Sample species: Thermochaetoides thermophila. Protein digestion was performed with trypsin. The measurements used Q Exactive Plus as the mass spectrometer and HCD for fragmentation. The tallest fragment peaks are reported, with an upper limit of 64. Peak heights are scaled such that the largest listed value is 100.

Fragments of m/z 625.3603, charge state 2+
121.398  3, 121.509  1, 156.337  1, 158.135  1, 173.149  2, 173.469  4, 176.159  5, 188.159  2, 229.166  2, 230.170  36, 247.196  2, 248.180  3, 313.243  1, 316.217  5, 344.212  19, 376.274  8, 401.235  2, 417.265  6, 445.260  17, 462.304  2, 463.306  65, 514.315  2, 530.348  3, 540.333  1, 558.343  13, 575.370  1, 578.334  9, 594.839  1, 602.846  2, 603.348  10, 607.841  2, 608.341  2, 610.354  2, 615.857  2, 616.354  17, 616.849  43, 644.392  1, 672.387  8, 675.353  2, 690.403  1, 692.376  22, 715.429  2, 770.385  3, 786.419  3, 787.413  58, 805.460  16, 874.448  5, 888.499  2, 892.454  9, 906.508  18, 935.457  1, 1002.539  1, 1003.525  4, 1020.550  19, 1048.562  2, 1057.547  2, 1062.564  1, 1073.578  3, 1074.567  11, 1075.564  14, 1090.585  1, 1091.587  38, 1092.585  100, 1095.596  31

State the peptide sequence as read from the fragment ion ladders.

At charge 2+, a precursor m/z of 625.3603 gives a neutral mass of 1248.706 Da.

y series | from C-terminus | start H2O + H+ (19.018):
y1 376.274: +357.256 = K(+229.16)
y2 463.306: +87.032 = S
y3 578.334: +115.028 = D
y4 692.376: +114.042 = N
y5 805.460: +113.084 = L/I
y6 906.508: +101.048 = T
Intact peptide (MH+) less the final y ion: 343.21 = N with the terminal +229.16

b ladder as read from the N-terminus, with a proton (1.007) as the base:
b1 344.212: +343.205 = N with the terminal +229.16
b2 445.260: +101.048 = T
b3 558.343: +113.083 = L/I
b4 672.387: +114.044 = N
b5 787.413: +115.026 = D
b6 874.448: +87.035 = S
Spacing between the final b ion and MH+ minus water: 357.25 = K(+229.16)

The matching peptide is (tmt)-NTLNDSK(tmt); 1248.708 Da is its calculated mass. These steps cannot tell L from I.

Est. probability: 99%
Interpreted peaks:
* 230.17 = tag ion
* 316.22 = a1
* 344.21 = b1
* 376.27 = y1
* 417.27 = a2
* 445.26 = b2
* 463.31 = y2
* 530.35 = a3
* 540.33 = b3-H2O
* 558.34 = b3
* 578.33 = y3
* 616.35 = prec-H2O²⁺
* 616.85 = prec-NH3²⁺
* 644.39 = a4
* 672.39 = b4
* 675.35 = y4-NH3
* 692.38 = y4
* 770.39 = b5-NH3
* 787.41 = b5
* 805.46 = y5
* 874.45 = b6
* 888.50 = y6-H2O
* 906.51 = y6